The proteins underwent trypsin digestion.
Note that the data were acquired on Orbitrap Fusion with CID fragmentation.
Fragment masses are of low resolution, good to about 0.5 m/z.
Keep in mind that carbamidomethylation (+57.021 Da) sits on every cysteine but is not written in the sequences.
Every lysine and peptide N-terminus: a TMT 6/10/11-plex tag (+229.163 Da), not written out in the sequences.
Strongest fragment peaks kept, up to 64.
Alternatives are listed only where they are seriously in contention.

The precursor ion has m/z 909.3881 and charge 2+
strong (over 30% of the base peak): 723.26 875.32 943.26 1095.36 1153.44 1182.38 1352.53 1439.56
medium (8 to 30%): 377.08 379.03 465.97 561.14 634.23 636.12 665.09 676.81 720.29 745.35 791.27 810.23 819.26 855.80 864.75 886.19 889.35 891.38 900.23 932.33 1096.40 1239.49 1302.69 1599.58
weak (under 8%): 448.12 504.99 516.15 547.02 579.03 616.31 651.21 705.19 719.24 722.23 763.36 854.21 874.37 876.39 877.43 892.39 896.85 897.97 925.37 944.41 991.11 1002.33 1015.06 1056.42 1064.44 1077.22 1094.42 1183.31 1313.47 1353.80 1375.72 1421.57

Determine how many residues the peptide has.
Length: 14 residues.

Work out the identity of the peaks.
- 1095.36: b7
- 1352.53: b10
- 875.32: b5
- 723.26: y7
- 943.26: y9
- 1182.38: b8
- 1153.44: y11
- 1439.56: b11
- 465.97: y4
- 665.09: b3
- 900.23: precursor-H2O++
- 932.33: b6
- 636.12: y6
- 886.19: y8
- 1599.58: b12
- 379.03: y3
- 1096.40: b7 isotope
- 1239.49: b9
- 561.14: y5-H2O
- 705.19: y7-H2O
- 1313.47: y12
- 579.03: y5
- 504.99: b2
- 876.39: b5 isotope
- 448.12: y4-H2O
- 944.41: y9 isotope
- 925.37: y9-H2O
- 1421.57: b11-H2O
- 1183.31: b8 isotope
- 1056.42: y10

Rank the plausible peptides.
{"CDCPLGYSGLSCEA": 0.99}

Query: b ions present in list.
b2, b3, b5, b6, b7, b8, b9, b10, b11 and b12.

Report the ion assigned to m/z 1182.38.
At m/z 1182.38 the ion is b8, which denotes the first 8 residues (CDCPLGYS), charge 1+.

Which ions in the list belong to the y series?
y3, y4, y5, y6, y7, y8, y9, y10, y11 and y12.